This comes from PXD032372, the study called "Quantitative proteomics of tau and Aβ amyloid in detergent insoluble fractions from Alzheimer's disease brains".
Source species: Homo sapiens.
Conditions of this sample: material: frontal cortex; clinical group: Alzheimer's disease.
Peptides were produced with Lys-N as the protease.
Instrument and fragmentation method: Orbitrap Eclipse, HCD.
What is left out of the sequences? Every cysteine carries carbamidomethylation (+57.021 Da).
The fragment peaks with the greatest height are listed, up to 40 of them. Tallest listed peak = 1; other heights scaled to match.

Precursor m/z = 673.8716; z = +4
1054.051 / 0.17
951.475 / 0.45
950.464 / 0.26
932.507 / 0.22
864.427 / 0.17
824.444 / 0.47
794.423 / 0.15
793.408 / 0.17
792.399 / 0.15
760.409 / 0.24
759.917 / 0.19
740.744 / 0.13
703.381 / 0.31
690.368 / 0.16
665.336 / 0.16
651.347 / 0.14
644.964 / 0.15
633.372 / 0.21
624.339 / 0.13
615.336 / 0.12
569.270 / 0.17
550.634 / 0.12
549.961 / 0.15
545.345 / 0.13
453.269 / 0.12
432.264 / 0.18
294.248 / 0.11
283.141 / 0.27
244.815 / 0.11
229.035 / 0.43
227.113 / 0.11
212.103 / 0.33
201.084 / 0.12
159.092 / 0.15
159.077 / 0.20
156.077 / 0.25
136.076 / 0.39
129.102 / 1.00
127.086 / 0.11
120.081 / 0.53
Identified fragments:
690.368 y6
932.507 y8 +EL
703.381 b12++
759.917 b13++ +L
824.444 b14++ +E
549.961 b14+++
129.102 y1-H2O
Putative IDs:
1. KEVTQLRHGVQELEIELQSQLSK (confidence 0.60)
Precursor neutral mass: 2691.457 Da